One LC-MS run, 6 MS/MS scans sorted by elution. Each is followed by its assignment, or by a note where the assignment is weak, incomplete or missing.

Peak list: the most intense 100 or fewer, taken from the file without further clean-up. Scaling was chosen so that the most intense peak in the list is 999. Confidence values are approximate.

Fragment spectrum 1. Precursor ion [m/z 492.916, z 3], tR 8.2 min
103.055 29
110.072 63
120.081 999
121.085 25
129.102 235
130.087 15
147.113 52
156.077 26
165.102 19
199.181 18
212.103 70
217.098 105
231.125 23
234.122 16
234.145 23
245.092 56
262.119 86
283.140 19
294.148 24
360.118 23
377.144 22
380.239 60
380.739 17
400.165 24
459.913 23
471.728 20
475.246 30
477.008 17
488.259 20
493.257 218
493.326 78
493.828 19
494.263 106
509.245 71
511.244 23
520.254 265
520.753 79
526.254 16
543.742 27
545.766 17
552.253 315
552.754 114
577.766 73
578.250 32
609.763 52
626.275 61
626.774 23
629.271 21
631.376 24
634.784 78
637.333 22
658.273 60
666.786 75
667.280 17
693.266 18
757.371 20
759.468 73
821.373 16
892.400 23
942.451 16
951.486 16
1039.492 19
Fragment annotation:
156.077  y1 +H
509.245  y4 +PQQ
637.333  y5 +K
475.246  y8(2+) +PSQ
951.486  b8-NH3
400.165  int HFD
110.072  Imm-H
120.081  Imm-F
121.085  Imm-F M+1
Peptide matches: {"KHFDPSQKPQQH": "low"}

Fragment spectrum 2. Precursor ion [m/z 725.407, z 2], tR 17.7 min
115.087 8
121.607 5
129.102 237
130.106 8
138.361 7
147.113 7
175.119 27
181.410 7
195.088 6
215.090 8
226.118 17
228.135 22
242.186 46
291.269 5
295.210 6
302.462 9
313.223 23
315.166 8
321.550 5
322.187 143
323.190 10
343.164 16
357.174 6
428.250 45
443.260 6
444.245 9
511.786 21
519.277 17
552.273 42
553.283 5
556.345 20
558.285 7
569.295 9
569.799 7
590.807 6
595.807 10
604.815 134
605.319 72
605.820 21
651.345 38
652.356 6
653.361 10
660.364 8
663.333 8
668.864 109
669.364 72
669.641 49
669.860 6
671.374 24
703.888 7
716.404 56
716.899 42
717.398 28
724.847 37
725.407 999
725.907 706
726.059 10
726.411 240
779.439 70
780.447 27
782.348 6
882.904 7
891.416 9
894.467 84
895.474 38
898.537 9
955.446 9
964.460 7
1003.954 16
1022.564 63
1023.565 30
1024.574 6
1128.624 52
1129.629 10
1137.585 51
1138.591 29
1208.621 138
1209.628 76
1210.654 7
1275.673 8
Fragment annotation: -
Peptide matches: unassigned

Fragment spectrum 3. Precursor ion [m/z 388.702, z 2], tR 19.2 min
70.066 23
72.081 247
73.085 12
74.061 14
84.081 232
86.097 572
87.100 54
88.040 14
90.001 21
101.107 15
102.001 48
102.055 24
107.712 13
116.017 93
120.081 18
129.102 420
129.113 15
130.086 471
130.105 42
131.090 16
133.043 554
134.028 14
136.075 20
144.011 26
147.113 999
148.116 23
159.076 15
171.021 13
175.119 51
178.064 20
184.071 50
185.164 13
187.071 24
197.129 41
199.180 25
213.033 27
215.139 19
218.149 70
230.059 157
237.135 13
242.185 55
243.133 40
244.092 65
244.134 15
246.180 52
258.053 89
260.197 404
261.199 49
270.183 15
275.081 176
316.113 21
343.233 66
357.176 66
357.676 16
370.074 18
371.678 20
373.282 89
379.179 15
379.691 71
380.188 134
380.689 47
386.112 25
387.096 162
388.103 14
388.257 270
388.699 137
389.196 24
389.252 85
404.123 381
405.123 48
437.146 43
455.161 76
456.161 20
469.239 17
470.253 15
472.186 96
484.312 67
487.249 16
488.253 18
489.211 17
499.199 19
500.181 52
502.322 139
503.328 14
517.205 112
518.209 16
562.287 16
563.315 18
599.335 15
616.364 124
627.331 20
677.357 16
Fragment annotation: -
Peptide matches: unassigned

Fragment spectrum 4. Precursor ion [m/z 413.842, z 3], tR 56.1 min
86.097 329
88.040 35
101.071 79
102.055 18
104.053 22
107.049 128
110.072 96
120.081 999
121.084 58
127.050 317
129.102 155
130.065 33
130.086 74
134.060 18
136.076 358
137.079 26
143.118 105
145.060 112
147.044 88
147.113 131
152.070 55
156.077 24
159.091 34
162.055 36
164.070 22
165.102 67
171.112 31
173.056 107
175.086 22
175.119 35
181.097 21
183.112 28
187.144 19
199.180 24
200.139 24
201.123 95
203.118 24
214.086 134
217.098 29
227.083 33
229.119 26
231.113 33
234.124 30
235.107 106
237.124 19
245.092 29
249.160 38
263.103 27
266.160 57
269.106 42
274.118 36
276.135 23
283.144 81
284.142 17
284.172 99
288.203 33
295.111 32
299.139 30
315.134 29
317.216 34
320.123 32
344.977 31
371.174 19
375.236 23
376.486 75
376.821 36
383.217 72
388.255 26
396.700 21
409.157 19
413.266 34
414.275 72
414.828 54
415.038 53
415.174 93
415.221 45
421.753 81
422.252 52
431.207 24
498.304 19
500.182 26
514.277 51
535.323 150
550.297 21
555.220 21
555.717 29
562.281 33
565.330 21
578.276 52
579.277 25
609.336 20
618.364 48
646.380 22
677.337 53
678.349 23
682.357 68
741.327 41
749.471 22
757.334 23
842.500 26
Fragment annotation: -
Peptide matches: unidentified

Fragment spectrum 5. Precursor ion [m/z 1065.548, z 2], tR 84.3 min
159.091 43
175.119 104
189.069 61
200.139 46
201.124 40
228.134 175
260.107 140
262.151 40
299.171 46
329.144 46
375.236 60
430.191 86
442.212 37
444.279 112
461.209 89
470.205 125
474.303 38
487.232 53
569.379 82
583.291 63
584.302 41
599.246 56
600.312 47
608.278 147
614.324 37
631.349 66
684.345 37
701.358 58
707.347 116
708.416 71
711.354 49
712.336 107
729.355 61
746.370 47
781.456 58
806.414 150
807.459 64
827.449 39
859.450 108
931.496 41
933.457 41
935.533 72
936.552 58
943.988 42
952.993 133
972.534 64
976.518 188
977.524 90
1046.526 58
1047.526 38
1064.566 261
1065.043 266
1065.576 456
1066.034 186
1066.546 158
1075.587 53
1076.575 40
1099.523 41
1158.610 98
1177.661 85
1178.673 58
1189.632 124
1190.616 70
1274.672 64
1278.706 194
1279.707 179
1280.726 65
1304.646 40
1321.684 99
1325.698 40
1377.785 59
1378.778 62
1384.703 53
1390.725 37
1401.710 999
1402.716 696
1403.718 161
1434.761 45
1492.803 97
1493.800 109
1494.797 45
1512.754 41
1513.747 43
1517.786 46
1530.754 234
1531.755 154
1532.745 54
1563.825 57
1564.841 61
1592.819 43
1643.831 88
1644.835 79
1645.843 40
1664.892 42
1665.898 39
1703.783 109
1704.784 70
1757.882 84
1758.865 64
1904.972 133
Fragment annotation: -
Peptide matches: none found

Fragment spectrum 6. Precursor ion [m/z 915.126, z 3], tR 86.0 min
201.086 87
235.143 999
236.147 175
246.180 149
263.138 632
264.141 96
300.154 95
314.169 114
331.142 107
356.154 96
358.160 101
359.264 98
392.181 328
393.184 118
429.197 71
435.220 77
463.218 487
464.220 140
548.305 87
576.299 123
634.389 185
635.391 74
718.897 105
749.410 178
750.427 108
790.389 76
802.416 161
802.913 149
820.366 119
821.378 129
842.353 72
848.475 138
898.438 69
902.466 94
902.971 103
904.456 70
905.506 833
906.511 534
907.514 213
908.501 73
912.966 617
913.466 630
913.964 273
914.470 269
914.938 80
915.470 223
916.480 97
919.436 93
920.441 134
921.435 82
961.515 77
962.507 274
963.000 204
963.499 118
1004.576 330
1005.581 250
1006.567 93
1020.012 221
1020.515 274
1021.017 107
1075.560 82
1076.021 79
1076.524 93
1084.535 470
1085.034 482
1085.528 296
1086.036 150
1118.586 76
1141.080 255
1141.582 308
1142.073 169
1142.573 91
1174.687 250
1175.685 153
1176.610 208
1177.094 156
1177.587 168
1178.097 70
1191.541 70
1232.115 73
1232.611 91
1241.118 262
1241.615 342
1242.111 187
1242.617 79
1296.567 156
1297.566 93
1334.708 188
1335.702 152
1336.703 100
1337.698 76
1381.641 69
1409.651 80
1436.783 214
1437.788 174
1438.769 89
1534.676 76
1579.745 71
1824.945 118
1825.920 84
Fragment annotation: -
Peptide matches: none found

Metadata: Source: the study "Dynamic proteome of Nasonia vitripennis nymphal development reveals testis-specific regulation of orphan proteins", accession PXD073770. Sampled organism(s): Nasonia vitripennis. The peptides result from digestion with trypsin. MS used: Q Exactive HF.